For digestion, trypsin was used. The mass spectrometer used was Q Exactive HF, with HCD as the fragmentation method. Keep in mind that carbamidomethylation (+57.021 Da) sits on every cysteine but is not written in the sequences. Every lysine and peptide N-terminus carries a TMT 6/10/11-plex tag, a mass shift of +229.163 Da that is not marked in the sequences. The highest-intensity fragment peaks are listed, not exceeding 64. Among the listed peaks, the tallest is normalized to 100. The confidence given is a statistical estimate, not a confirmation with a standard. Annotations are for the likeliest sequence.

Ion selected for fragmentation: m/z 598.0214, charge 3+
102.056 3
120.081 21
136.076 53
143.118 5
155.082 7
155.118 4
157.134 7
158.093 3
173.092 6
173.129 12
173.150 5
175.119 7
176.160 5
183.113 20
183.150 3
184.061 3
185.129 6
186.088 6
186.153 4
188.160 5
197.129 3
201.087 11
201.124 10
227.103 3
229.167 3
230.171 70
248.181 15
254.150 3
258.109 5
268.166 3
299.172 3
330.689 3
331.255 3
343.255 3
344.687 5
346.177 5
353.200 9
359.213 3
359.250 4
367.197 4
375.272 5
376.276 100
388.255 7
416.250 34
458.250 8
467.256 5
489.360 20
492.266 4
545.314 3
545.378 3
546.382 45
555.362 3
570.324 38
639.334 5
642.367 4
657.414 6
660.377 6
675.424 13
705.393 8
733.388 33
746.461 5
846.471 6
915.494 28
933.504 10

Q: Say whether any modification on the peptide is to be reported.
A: Modifications to report: none.

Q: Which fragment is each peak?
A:
376.276: y1+
230.171: intact tag
136.076: Imm-Y
546.382: y3+
570.324: b3+
416.250: b1+
733.388: b4+
915.494: b6-H2O+
489.360: y2+
183.113: int LS-H2O
675.424: y4+
173.129: int LS-CO
201.087: int AE
201.124: int LS
933.504: b6+
705.393: a4+
388.255: a1+
157.134: int LA-CO
155.082: int PG
173.092: int AE-CO
185.129: int LA
657.414: y4-H2O+
846.471: b5+
746.461: y5+
258.109: int AEG
359.250: y1-NH3+
102.056: Imm-E

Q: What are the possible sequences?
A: WPGYLSLAEGIK, almost certain

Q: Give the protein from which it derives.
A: Light harvesting protein (Lhcf63, R1DZZ7), residues 146 to 157; it is shared, with other genes numbering 2.

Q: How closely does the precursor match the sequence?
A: The m/z calculates to 598.0185, so the error is +4.9 ppm.

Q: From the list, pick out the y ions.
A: y1, y2, y3, y4 and y5.

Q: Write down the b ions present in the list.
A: b1, b3, b4, b5 and b6.